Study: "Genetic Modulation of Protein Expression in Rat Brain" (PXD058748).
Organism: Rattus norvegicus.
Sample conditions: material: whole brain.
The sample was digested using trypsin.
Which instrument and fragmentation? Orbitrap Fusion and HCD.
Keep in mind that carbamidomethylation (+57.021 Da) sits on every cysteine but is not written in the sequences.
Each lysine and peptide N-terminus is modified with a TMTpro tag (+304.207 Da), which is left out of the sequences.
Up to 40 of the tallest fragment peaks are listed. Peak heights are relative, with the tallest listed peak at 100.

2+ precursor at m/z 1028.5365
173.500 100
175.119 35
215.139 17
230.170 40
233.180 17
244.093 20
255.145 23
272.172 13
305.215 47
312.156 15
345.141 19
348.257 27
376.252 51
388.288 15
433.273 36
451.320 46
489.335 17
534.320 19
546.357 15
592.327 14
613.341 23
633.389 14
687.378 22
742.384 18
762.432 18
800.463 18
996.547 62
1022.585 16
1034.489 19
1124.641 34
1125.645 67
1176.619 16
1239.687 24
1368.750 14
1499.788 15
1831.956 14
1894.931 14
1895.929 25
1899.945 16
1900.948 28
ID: QTVEFLYEENGGIPR, high, 99%
Calculated mass: 2055.0598 Da
Share of listed intensity explained: 26%
Bonds covered: 9 of 14
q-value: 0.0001
Protein: HECT domain E3 ubiquitin protein ligase 4 (Hectd4, A0A8I5ZZM0)
Position in protein: 2807-2821
Species: Rattus norvegicus
Stretches of unproven order: F5-L6, Y7-E8, N10-I13
Assigned peaks: y(1) = 175.119, y(2) = 272.172, y(6) = 613.341, y(7) = 742.384, y(9) = 1034.489, b(1) = 433.273, b(2) = 534.320, b(3) = 633.389, b(4) = 762.432, b(6) = 1022.585, y(2)-NH3 = 255.145, intact tag = 305.215